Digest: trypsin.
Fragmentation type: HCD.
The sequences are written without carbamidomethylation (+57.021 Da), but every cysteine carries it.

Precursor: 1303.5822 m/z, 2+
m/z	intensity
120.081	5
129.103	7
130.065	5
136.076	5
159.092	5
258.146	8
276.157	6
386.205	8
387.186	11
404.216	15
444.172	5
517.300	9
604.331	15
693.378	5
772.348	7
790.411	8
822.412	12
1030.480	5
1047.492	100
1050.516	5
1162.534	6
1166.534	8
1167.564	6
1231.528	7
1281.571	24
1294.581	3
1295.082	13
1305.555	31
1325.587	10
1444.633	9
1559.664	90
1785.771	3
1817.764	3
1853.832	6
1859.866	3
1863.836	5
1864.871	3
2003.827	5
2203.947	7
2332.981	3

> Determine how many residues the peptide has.
Residues: 20.

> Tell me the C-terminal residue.
Lysine, i.e. K.

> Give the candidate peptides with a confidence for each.
1) FREFLESQEDYDPCWSLQEK: firm, 99%

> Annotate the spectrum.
{"y2+": 276.16, "y3+": 404.22, "y4+": 517.30, "y5+": 604.33, "y6+": 790.41, "y8+": 1047.49, "y9+": 1162.53, "y10+": 1325.59, "b5+": 693.38, "b6+": 822.41, "b9+": 1166.53, "b10+": 1281.57, "b11+": 1444.63, "b12+": 1559.66, "y1-H2O+": 129.10, "y2-H2O+": 258.15, "y3-H2O+": 386.21, "y3-NH3+": 387.19, "y8-NH3+": 1030.48, "precursor-H2O++": 1294.58, "precursor-NH3++": 1295.08, "int. PCW": 444.17, "int. PCWSLQ": 772.35, "imm. F": 120.08, "imm. Y": 136.08, "imm. W": 159.09}

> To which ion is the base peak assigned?
The peak at m/z 1047.492 is y8+: the last 8 residues (PCWSLQEK), charge 1+.